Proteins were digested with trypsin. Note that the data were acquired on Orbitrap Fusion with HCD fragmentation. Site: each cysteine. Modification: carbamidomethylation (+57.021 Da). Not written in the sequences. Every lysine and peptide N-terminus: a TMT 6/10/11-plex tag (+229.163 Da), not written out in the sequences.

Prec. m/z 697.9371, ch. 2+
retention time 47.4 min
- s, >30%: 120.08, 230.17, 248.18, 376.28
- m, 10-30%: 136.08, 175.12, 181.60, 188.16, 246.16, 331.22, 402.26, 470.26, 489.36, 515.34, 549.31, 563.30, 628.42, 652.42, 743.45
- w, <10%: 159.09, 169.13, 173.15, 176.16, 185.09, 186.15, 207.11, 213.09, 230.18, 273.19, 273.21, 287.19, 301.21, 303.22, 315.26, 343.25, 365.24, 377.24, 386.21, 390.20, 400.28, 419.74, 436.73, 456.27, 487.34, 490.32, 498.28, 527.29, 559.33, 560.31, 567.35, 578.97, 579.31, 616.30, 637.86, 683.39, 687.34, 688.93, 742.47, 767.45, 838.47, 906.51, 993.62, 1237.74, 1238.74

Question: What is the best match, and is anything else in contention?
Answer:
#1 TALLDYIK (high, 99%)

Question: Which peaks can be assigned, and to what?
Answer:
ion	m/z
y1 +K	376.28
y2 +I	489.36
y3 +Y	652.42
y4 +D	767.45
y6 +LL	993.62
b1 +T	331.22
b2 +A	402.26
b3 +L	515.34
b4 +L	628.42
b5 +D	743.45
b6 +Y	906.51
a1	303.22
a3	487.34
precursor-H2O++	688.93
immonium Y	136.08
tag ion	230.17